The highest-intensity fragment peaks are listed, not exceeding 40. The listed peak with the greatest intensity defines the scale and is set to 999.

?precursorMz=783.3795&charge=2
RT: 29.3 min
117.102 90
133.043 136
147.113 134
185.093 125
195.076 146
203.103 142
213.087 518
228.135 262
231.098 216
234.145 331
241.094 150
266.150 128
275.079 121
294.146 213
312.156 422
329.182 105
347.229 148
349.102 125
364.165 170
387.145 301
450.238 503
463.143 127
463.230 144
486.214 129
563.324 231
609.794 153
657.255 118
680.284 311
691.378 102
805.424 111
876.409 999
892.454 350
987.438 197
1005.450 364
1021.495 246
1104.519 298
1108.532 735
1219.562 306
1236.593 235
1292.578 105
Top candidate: ETVQSESNQICLSK, 99%
Modified residues: none; Chemical formula: C63H108N18O26S; Matched intensity: 54%; Backbone bonds with an ion: 12 of 13; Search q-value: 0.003; Precursor neutral mass: 1564.744 Da; Order not fixed by the main ion series: E1-T2
Ions assigned:
y(1) 147.113
y(2) 234.145
y(3) 347.229
y(4) 450.238
y(5) 563.324
y(6) 691.378
y(7) 805.424
y(8) 892.454
y(9) 1021.495
y(10) 1108.532
y(11) 1236.593
b(2) 231.098
y(11)-NH3 1219.562
y(11)-H2O++ 609.794
b(2)-H2O 213.087
b(3)-H2O 312.156
a(2) 203.103
VQ internal 228.135
TVQ internal 329.182

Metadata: The proteins were cleaved with trypsin. Fragmentation technique: HCD.